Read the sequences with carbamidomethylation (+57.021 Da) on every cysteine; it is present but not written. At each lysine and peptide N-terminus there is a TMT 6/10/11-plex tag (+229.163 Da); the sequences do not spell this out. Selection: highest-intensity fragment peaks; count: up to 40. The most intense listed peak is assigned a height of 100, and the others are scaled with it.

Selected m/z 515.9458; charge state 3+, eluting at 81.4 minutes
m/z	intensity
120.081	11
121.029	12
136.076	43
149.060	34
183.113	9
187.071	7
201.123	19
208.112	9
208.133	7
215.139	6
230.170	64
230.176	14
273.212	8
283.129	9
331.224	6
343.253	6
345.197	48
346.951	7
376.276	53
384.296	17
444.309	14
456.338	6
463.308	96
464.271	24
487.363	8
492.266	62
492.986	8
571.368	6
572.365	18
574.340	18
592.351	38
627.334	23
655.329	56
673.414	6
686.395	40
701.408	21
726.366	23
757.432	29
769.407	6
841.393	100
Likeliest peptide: DFYADLESK [near certain, 99%]
Modifications: only the fixed ones | Elemental formula: C65[13C]8H110N12[15N]2O22 | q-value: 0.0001 | Protein: Tyrosine-protein phosphatase non-receptor type 23 (PTPN23, Q9H3S7) | Position in protein: 677-685 | Order taken from the database: none
Labelled peaks:
120.08  imm F
136.08  imm Y
187.07  int(AD)
230.17  intact tag
345.20  b1
376.28  y1
463.31  y2
464.27  a2
492.27  b2
574.34  y3-H2O
592.35  y3
627.33  a3
655.33  b3
726.37  b4
841.39  b5

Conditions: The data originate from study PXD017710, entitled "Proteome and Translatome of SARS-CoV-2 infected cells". In terms of species, the sample is from Homo sapiens. The peptides come from proteins digested with trypsin. These are HCD spectra acquired on Q Exactive HF.